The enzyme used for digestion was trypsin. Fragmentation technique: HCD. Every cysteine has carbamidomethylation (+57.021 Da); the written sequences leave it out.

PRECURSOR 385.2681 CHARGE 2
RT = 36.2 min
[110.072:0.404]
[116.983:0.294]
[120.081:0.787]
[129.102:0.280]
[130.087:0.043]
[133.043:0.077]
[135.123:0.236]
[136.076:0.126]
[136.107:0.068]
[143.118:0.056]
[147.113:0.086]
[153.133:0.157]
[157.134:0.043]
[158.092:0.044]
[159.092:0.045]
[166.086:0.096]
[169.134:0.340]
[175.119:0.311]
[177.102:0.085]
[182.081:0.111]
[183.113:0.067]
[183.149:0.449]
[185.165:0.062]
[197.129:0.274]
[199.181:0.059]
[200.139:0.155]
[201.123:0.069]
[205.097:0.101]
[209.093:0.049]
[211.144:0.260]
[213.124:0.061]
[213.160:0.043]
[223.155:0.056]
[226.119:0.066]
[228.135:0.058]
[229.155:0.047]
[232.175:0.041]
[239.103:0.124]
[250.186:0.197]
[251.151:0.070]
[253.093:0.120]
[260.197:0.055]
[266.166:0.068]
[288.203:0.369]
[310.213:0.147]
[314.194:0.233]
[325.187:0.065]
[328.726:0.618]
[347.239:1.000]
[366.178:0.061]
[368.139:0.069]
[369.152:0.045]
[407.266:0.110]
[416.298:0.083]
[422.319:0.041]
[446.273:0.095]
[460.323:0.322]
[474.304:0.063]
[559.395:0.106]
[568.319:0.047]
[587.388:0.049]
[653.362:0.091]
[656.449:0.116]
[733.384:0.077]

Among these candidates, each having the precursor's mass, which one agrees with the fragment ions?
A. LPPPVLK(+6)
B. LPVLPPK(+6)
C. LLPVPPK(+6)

The peptide is LPVLPPK(+6) (B). For the b and y ions, the match counts are 5 for A, 9 for B and 5 for C.

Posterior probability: 99%
Ions assigned: 153.13 y1; 250.19 y2; 347.24 y3; 460.32 y4; 559.40 y5; 656.45 y6; 328.73 y6 2+; 211.14 b2; 310.21 b3; 135.12 y1-H2O; 136.11 y1-NH3; 232.18 y2-H2O; 183.15 a2; 407.27 int(PVLP)